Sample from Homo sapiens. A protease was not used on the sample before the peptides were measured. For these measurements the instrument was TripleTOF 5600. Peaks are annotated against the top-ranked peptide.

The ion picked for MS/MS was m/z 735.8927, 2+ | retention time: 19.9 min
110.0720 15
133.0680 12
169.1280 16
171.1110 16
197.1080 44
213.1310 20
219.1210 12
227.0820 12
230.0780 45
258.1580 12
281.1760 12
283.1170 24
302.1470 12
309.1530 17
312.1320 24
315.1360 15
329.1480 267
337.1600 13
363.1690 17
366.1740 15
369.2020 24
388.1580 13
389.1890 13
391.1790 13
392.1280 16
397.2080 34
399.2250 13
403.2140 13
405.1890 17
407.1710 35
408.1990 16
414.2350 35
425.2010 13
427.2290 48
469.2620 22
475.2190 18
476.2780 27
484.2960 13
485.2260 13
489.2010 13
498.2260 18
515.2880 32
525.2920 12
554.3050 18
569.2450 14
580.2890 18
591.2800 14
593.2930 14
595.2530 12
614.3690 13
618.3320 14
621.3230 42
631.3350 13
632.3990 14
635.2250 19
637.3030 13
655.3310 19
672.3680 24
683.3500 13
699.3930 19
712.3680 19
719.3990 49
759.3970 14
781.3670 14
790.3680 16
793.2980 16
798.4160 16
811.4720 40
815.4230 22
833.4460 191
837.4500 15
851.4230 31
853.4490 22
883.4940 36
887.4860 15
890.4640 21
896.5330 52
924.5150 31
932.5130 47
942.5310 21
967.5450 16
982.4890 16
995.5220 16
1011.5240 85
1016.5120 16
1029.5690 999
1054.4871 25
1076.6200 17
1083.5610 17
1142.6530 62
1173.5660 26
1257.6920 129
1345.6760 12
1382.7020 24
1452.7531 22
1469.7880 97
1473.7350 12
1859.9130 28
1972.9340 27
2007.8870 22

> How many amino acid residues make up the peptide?
14 residues in total.

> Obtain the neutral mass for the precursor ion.
It comes to 1469.771 Da, via (m/z − 1.00728) × 2.

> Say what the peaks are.
230.0780 internal ND
258.1580 internal TR
329.1480 b3
425.2010 b4-NH3
476.2780 y4
515.2880 y10++
614.3690 y6-H2O
618.3320 b12-NH3++
621.3230 b6-NH3
719.3990 y7
815.4230 y8-H2O
833.4460 y8
932.5130 y9
995.5220 b10
1029.5690 y10
1142.6530 y11
1257.6920 y12

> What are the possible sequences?
1. VNDLPVNSGVTRIS (confidence 90%)

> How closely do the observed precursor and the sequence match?
We calculate m/z 735.8992, so the error is -8.8 ppm.